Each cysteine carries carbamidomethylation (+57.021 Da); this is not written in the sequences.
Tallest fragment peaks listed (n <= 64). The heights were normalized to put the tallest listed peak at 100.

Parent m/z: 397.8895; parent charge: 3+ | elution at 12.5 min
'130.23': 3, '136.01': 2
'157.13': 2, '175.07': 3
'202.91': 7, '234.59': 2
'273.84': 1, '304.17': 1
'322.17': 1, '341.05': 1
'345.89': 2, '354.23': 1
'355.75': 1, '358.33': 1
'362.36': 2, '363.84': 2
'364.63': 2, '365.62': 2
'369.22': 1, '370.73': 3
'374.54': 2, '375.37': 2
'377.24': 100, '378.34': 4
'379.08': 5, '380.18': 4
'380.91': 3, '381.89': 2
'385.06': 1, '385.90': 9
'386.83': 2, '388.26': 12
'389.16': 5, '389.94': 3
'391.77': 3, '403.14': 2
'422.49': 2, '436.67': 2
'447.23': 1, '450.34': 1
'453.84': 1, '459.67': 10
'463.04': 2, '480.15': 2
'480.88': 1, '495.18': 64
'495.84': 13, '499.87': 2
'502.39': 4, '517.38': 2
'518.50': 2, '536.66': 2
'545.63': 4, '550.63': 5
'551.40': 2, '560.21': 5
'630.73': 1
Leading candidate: TTAIM[Oxidation]GVGAAKR (almost certain)
PTMs: oxidation on M5 | Bonds covered: 4 of 11 | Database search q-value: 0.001 | Species: Trichococcus patagoniensis | Precursor neutral mass: 1190.647 Da | Order not shown by the fragments: M5-V7, G8-R12
Annotated peaks: 495.18 [y10 2+], 459.67 [y9 2+], 502.39 [y5], 403.14 [y8 2+]

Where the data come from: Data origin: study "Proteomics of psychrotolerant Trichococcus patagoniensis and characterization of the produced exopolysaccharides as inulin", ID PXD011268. In terms of species, the sample is from Trichococcus patagoniensis. Sample details: strain: DSM 18806T; material: cells; treatment: growth at 30 °C; extract: French press lysate, in-gel tryptic digest; fraction: gel slice c. The enzyme used for digestion was trypsin. The fragmentation method was CID, and the measurements were made on LTQ Orbitrap. Fragment masses are of low resolution, good to about 0.5 m/z.